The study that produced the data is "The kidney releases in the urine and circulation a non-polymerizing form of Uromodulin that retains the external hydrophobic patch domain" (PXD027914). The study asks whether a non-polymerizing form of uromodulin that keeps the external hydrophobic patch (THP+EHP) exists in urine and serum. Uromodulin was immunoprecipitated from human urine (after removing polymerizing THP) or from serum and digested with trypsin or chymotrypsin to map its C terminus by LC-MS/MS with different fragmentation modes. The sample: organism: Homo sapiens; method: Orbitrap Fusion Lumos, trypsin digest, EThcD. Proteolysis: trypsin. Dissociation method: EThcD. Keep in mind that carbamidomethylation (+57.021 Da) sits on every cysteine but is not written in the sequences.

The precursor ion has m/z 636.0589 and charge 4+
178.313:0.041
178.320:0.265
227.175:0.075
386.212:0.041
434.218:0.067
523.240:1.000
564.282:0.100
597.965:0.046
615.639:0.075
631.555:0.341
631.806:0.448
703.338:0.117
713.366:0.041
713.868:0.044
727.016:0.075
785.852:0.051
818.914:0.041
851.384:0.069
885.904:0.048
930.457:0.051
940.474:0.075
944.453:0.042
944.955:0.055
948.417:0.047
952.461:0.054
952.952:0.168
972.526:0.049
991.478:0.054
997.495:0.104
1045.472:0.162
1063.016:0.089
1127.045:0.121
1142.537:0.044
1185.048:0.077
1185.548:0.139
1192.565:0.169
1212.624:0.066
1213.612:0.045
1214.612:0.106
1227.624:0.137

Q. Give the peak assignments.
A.
m/z 227.175: int LI
m/z 386.212: b6++
m/z 434.218: y4
m/z 564.282: b16+++
m/z 597.965: b17+++
m/z 631.555: parent-H2O++++
m/z 631.806: parent-NH3++++
m/z 703.338: b20+++
m/z 713.366: c13++
m/z 713.868: c13++ isotope
m/z 727.016: b21+++
m/z 785.852: z16++
m/z 818.914: c15++
m/z 851.384: y8
m/z 885.904: y18++
m/z 940.474: c18++
m/z 972.526: c8
m/z 997.495: c19++
m/z 1063.016: c20++
m/z 1127.045: c22++
m/z 1185.048: z23++
m/z 1185.548: z23++ isotope
m/z 1192.565: c23++

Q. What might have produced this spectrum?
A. RDICLIPSSAHGTNPATANMAGMR
Estimated confidence: 99%

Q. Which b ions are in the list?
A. b6, b16, b17, b20 and b21.